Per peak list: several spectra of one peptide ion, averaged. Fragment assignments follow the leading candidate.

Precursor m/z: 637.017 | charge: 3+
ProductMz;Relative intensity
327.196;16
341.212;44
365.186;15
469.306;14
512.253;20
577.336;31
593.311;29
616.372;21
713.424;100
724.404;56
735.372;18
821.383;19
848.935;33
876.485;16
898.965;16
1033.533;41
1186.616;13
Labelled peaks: 327.196 is b3, 341.212 is y3, 365.186 is int. NIH, 469.306 is y4, 512.253 is int. NIHF, 577.336 is b5, 593.311 is y10^2, 616.372 is y5, 713.424 is y6, 724.404 is b6, 735.372 is y12^2, 848.935 is y14^2, 876.485 is y7, 1033.533 is b9
Plausible peptides:
* LVNIHFPPDYPFKPPK 99%
PTMs: none
Molecular formula: C95H137N21O21
Calculated monoisotopic mass: 1908.0298 Da
Explained intensity: 91%
Backbone bonds with an ion: 10 of 15
Order taken from the database: L1-V2, P7-D9, P14-K16

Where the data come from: The specimen is from Zea mays. The method of fragmentation was CID.